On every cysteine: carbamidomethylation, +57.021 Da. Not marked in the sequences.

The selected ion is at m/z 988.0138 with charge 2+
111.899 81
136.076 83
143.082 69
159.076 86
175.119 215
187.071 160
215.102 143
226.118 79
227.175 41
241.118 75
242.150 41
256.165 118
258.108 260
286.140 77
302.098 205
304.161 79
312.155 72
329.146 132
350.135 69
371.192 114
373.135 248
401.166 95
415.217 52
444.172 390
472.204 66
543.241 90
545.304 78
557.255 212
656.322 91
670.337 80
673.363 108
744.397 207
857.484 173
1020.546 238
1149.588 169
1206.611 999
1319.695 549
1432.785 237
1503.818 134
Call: VDADAALLGEYIAQQLER (99%)
PTMs: none
Molecular formula: C86H139N23O30
Theoretical neutral mass: 1974.0058 Da
Backbone bonds with an ion: 15 of 17
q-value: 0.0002
Protein's organism: Synechococcus elongatus
Stretches of unproven order: V1-D2, Q15-L16
Annotated peaks: 175.119 is y1 | 304.161 is y2 | 545.304 is y4 | 673.363 is y5 | 744.397 is y6 | 857.484 is y7 | 1020.546 is y8 | 1149.588 is y9 | 1206.611 is y10 | 1319.695 is y11 | 1432.785 is y12 | 1503.818 is y13 | 215.102 is b2 | 286.140 is b3 | 401.166 is b4 | 472.204 is b5 | 543.241 is b6 | 656.322 is b7 | 143.082 is internal AA | 159.076 is internal DA-CO | 187.071 is internal DA | 227.175 is internal LL | 242.150 is internal QL | 256.165 is internal AAL | 258.108 is internal ADA | 302.098 is internal DAD | 329.146 is internal ADAA | 350.135 is internal GEY | 371.192 is internal QLE | 373.135 is internal DADA | 136.076 is immonium Y

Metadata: Organism(s): Synechococcus elongatus PCC 7942 = FACHB-805. The sample was digested using trypsin. MS/MS acquired on Q Exactive.